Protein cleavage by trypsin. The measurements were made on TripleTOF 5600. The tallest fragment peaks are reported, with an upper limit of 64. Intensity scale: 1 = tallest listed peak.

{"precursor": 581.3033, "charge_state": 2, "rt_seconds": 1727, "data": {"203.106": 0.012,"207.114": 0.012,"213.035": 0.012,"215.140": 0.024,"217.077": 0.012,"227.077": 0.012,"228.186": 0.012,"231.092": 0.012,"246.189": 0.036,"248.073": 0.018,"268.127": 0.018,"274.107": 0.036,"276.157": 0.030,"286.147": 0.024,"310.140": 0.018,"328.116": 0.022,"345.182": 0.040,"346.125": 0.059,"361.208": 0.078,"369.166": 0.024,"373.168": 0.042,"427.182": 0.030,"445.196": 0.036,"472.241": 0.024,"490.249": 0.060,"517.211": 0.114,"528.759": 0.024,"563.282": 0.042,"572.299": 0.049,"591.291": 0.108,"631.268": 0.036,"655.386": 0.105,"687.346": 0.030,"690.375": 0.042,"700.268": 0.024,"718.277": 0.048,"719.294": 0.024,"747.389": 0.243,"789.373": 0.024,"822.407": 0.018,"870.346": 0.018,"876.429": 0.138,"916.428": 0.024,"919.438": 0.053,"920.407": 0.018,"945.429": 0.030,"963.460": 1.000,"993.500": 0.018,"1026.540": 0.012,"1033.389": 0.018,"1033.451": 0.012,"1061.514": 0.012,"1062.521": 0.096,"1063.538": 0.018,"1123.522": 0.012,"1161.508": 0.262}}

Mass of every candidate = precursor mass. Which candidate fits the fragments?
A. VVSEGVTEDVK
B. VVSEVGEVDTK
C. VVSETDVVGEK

Option A.

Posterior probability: 99%
Fragment matches: y9 = 963.460, y7 = 747.389, y8 = 876.429, y5 = 591.291, y10 = 1062.521, y3 = 361.208, y4 = 490.249, int. TED = 346.125, p-H2O^2 = 572.299, int. VSEG = 373.168, y6 = 690.375, b5 = 472.241, b9 = 916.428